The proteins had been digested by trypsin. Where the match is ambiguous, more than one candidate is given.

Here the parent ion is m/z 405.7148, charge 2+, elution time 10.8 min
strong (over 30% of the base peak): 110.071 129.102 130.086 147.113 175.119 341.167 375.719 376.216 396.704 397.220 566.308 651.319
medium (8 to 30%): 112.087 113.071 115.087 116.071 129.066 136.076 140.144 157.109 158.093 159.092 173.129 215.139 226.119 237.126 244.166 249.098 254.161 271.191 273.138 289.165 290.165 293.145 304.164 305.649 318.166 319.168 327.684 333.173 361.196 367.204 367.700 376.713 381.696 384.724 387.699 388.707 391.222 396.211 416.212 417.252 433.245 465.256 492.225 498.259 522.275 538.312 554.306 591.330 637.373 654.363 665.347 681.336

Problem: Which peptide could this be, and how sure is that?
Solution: GAQHIER (0.95)

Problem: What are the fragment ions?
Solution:
  175.12 y(1)
  110.07 immonium H
  157.11 y(1)-H2O
  554.31 y(4)
  112.09 immonium R-NH3
  304.16 y(2)
  129.07 b(2)
  417.25 y(3)
  158.09 y(1)-NH3
  665.35 y(5)-NH3
  333.17 y(5)-NH3^2